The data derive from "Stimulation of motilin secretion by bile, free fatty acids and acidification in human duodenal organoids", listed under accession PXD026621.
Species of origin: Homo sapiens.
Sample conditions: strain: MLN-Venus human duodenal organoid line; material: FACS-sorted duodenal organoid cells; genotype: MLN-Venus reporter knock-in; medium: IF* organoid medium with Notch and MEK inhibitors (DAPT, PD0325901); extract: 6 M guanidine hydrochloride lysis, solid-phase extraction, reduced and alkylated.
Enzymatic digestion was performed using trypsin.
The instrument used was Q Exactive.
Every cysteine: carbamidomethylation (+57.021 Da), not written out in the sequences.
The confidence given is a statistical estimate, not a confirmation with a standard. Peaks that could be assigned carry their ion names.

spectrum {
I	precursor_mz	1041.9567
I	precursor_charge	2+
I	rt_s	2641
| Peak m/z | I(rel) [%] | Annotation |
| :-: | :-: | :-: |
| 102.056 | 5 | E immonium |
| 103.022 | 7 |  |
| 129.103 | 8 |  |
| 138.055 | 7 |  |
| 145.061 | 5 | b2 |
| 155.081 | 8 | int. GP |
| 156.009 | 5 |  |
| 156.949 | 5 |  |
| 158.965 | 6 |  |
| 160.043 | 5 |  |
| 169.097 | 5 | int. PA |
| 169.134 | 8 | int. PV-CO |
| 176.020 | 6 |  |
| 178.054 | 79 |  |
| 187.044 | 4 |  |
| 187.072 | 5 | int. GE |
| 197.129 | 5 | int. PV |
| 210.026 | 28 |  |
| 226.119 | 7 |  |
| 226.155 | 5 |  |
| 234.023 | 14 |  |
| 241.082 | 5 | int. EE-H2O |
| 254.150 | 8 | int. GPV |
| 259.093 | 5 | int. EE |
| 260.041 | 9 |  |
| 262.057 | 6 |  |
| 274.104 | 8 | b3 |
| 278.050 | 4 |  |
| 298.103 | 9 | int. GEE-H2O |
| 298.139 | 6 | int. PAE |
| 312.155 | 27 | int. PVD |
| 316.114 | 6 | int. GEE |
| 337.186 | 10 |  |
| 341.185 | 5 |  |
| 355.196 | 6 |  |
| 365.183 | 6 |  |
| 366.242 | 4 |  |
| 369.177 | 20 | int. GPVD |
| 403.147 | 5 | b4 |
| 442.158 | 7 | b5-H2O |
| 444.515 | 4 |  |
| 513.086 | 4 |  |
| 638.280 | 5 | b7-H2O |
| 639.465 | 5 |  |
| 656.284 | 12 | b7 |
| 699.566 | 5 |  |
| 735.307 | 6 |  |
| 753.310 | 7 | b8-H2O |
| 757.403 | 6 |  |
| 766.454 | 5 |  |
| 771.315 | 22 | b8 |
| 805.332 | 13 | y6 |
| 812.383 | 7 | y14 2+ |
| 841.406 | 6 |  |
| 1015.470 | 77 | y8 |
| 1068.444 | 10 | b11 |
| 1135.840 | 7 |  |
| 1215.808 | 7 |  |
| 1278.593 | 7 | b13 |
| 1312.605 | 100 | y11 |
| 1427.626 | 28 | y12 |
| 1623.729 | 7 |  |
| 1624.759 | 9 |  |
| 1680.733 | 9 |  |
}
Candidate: SGEEGPVDPAEPIREEENE [90%]
Mods: none
Mass error: -1.8 ppm
Share of listed intensity explained: 58%
Bonds covered: 8 of 18
Organism: Homo sapiens
Specificity: one end was not made by the enzyme